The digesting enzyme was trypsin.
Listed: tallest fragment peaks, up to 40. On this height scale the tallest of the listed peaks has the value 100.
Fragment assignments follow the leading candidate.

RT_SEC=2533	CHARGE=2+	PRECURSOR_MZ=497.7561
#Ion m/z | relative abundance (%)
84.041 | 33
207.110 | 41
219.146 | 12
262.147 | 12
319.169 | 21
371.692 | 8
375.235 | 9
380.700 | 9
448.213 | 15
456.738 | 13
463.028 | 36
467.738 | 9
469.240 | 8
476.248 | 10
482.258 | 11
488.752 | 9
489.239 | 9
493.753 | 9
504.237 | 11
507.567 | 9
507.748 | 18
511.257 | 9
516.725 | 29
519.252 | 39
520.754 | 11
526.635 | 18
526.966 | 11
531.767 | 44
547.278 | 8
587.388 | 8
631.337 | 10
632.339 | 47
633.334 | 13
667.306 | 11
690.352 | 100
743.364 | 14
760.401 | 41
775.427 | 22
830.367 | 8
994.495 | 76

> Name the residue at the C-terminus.
Arginine (R)

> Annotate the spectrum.
- y2, 262.147
- y3, 319.169
- y4, 448.213
- y5, 519.252
- y6, 632.339
- y7, 760.401
- y7^2+, 380.700
- b4, 476.248
- b5, 547.278
- y7-17, 743.364
- y7-18^2+, 371.692
- a2, 207.110
- prec-18^2+, 488.752
- prec-17^2+, 489.239
- prec, 994.495

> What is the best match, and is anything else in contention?
SFQLAEGSR
Match confidence: 90%
Other candidates: none close

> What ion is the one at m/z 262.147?
That's y2 at m/z 262.147, in other words the last 2 residues (SR), charge 1+.

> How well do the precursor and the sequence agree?
Against the calculated m/z of 497.7513, the error is +9.7 ppm.

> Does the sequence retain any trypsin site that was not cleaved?
No.